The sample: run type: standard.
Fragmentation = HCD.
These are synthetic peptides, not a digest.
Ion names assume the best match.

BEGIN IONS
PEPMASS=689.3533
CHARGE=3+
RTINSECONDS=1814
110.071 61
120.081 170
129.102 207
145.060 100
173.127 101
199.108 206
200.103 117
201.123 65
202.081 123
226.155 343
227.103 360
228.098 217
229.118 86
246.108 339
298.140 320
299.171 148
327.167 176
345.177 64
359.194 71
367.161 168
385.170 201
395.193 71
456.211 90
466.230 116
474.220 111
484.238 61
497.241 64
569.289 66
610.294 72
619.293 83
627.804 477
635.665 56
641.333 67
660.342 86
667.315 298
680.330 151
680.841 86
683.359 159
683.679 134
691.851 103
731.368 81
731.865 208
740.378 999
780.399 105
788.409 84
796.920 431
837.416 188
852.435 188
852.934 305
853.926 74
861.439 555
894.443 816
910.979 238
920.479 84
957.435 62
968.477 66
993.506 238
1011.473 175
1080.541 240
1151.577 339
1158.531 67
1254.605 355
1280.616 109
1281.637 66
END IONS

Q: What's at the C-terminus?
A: L/I = leucine or isoleucine.

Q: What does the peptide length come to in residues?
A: Its length is 19 residues.

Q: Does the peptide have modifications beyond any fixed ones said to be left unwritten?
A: The answer is yes: carbamidomethylation on C12.

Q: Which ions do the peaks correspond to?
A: 660.342 y6 | 957.435 y8 +C(cam)H | 1254.605 y11 +PSL | 627.804 y11++ | 691.851 y12++ +K | 740.378 y13++ +P | 796.920 y14++ +L | 861.439 y15++ +E | 910.979 y16++ +V | 641.333 y17+++ +T | 145.060 b2 +SG | 246.108 b3 +T | 345.177 b4 +V | 474.220 b5 +E | 619.293 y11-NH3++ | 731.368 y13-H2O++ | 731.865 y13-NH3++ | 788.409 y14-NH3++ | 852.435 y15-H2O++ | 852.934 y15-NH3++ | 228.098 b3-H2O | 327.167 b4-H2O | 456.211 b5-H2O | 569.289 b6-H2O | 683.679 prec-NH3+++ | 173.127 int TV-CO | 201.123 int TV | 202.081 int NS | 226.155 int PK | 229.118 int VE | 683.359 int PKPSLC(cam) | 110.071 immonium H

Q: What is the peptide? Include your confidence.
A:
  SGTVELPKPSLC(cam)HRNSNGL, probability 99%